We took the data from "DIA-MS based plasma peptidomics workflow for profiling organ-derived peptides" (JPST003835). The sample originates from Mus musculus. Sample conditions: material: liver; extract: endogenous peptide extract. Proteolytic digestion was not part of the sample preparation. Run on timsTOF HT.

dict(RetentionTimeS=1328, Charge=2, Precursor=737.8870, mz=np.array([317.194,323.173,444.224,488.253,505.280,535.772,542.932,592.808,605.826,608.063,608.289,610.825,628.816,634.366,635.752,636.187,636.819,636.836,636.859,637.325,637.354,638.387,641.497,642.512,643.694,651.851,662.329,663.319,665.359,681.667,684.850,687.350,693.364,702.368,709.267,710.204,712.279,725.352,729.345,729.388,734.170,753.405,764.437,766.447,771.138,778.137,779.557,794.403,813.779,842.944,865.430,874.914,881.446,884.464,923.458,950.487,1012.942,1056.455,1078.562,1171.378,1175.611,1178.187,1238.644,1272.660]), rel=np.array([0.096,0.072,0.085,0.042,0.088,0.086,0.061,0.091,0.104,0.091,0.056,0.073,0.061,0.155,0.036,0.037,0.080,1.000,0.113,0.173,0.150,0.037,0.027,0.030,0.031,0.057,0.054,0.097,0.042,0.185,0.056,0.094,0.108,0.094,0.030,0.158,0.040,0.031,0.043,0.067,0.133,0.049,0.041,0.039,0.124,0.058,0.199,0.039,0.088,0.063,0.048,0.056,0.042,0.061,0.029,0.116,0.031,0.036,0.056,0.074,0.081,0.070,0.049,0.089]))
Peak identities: 764.437 [y7], 950.487 [y9 +AD], 1078.562 [y10 +Q], 1175.611 [y11 +P], 1272.660 [y12 +P], 636.836 [y12(2+)], 687.350 [y13(2+) +T], 1238.644 [b12], 693.364 [b13(2+) +F], 610.825 [b12-H2O(2+)], 684.850 [b13-NH3(2+)], 323.173 [int PPQ]
Likeliest peptide: TTPPQADAKSQLFA
Probability correct: 0.99
Modified residues: none | Molecular formula: C65H103N17O22 | Precursor error: +8.9 ppm | Share of listed intensity explained: 32% | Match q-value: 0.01 | Protein: Acyl-CoA dehydrogenase family member 11 (Acad11, Q80XL6) | Order taken from the database: A6-D7, A8-L12